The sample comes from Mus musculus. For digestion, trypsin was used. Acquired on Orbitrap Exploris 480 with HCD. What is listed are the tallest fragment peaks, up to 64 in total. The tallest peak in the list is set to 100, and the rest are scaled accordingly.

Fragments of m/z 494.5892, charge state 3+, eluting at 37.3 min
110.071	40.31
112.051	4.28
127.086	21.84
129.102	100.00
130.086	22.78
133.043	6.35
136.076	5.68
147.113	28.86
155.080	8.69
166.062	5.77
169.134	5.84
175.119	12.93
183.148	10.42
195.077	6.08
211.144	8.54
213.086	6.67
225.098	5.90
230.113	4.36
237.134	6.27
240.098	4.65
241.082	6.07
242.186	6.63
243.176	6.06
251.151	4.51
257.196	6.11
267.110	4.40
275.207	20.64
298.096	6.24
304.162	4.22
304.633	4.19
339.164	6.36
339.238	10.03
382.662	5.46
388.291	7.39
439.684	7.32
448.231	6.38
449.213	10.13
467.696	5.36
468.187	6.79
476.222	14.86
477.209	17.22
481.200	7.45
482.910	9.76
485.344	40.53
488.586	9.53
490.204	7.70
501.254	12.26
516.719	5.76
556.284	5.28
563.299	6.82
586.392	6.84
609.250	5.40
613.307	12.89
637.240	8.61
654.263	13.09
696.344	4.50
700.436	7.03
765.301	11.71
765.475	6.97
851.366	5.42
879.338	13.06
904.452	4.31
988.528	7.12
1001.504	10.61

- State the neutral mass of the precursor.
  1480.746 Da, obtained as 3 × (m/z − 1.00728).

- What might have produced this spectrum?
  QEVHC(+57.02)QNTPLKK (99%)

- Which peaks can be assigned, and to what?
  129.10 y1-H2O; 485.34 y4; 110.07 immonium H; 147.11 y1; 130.09 y1-NH3; 275.21 y2; 477.21 b4-NH3; 476.22 b4-H2O; 654.26 b5; 879.34 b7-NH3; 765.30 b6-NH3; 183.15 internal PL-CO; 339.24 internal PLK; 488.59 p-H2O 3+; 637.24 b5-NH3; 211.14 internal PL; 490.20 b8-H2O 2+; 388.29 y3; 439.68 b7-H2O 2+; 988.53 y8; 700.44 y6; 586.39 y5; 563.30 y9 2+; 242.19 internal LK; 339.16 b3-H2O; 133.04 immonium C(cam); 237.13 internal VH; 298.10 internal HC(+57.02); 257.20 y2-H2O; 241.08 b2-NH3; 243.18 y4 2+; 382.66 b6-H2O 2+; 240.10 b2-H2O; 230.11 a2

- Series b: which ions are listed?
  b5.